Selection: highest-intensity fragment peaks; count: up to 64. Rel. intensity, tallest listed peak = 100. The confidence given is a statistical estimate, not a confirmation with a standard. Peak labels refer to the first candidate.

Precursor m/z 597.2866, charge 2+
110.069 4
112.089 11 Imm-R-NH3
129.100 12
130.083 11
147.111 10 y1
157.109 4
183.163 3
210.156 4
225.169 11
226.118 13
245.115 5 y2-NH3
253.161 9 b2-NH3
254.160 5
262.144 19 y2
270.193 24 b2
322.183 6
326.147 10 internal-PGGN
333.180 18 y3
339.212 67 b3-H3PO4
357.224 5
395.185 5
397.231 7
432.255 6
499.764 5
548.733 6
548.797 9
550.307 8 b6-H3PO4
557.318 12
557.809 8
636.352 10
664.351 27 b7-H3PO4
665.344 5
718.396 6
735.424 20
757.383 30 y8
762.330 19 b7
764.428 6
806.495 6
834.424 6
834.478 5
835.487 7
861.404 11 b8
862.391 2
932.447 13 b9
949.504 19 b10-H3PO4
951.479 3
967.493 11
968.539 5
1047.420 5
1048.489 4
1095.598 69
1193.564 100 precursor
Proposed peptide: RLS(ph)PGGNVADK
Confidence in the match: very high
PTMs: phosphorylation on S3
Elemental formula: C46H81N16O19P
Precursor error: -1.3 ppm
Explained intensity: 56%
Backbone bonds with an ion: 6 of 10
Precursor neutral mass: 1192.559 Da

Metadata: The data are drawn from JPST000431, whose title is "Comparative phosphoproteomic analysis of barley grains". Recorded for this sample: organism: Hordeum vulgare; material: seed embryo; extract: phosphopeptide enrichment (HAMMOC). Digestion was done with trypsin. Instrument = TripleTOF 5600.